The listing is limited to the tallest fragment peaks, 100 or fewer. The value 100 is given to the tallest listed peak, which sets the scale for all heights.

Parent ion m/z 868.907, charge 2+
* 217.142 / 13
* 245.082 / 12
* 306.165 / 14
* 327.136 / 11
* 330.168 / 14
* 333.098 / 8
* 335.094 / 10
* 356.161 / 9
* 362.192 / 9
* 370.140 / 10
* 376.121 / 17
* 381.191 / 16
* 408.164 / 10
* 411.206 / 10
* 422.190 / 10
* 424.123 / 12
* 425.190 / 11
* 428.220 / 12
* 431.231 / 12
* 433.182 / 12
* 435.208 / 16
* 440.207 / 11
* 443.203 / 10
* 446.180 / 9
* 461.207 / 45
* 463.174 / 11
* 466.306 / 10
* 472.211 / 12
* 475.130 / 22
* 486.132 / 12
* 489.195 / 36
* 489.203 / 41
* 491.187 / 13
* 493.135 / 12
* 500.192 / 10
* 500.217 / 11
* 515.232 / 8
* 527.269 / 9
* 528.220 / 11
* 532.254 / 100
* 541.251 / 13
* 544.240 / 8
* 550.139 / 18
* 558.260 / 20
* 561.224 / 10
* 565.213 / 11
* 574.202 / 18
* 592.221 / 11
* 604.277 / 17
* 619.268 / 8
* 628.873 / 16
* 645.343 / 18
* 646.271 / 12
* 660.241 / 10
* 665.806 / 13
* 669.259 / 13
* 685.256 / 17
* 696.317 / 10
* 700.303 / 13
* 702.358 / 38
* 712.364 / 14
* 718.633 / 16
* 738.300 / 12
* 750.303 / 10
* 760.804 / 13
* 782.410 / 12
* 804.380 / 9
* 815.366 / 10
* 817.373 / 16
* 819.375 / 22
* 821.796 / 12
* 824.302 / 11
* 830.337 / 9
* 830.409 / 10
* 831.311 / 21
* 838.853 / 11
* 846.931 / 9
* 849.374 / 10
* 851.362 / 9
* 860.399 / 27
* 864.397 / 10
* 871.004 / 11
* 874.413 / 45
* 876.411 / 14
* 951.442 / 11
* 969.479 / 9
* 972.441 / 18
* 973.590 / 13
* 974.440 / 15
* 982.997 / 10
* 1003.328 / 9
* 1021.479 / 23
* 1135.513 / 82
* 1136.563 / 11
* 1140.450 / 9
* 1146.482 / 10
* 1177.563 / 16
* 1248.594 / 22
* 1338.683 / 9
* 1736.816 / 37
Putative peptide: IMDEINFGN[Deamidated]GLPEMR [0.98]
Calculated monoisotopic mass: 1735.7909 Da
Intensity explained: 33%
Bonds covered: 10 of 14
Protein's organism: Chlamydomonas reinhardtii
Observed mass: 1735.799 Da
Fragment assignments: y(2) = 306.165, y(3) = 435.208, y(4) = 532.254, y(5) = 645.343, y(6) = 702.358, y(7) = 817.373, y(8) = 874.413, y(9) = 1021.479, y(10) = 1135.513, y(11) = 1248.594, b(4) = 489.203, y(4)-NH3 = 515.232, a(4) = 461.207, p-NH3²⁺ = 860.399, internal MDE = 376.121

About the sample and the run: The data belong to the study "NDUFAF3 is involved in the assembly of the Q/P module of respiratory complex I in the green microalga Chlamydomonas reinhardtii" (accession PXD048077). The origin of the sample is Chlamydomonas reinhardtii. Sample conditions: material: purified mitochondria; extract: immunoprecipitation eluate. Enzymatic digestion was performed using trypsin. Instrument used: Q Exactive.